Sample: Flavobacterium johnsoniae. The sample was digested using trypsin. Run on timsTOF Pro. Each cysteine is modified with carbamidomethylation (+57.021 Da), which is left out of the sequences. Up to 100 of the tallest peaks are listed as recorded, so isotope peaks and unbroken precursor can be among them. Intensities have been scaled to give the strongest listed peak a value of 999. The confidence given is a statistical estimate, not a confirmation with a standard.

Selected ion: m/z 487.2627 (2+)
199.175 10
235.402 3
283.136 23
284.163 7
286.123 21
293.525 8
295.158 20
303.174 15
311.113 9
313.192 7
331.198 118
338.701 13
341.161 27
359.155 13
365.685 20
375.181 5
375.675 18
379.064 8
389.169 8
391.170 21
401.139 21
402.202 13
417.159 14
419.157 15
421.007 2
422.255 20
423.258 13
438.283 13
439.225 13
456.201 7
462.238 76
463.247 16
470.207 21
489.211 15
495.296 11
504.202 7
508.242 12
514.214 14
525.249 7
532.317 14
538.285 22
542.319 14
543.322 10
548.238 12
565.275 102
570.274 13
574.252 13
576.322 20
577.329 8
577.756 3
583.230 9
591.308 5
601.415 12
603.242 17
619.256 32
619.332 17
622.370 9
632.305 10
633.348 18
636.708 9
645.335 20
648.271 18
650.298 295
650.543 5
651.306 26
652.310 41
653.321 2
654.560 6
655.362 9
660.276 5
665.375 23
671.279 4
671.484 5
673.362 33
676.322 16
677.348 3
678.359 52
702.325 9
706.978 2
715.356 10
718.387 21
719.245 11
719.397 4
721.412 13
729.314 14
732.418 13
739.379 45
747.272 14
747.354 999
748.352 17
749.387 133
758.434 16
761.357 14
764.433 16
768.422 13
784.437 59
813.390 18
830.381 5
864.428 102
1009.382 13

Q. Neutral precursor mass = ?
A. That works out to 972.511 Da: (m/z − 1.00728) × 2.

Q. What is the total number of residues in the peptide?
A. A total of 9 residues.

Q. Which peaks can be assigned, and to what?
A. PGM internal = 286.12 | y3-H2O = 313.19 | y3 = 331.20 | PGMM internal = 417.16 | y4 = 462.24 | PGMMP internal = 514.21 | y6 = 650.30 | y6 13C = 651.31 | y7 = 747.35 | y7 13C = 748.35

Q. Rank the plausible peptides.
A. LIPGMMPSK 0.95

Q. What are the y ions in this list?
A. y3, y4, y6 and y7.

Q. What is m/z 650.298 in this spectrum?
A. The peak at m/z 650.298 is y6: the last 6 residues (GMMPSK), charge 1+.

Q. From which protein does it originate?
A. DNA polymerase III subunit alpha (BKM63_07510, A0A1J7CME5), residues 750 to 758 (other genes whose proteins hold it: 1).

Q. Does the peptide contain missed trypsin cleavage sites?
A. None.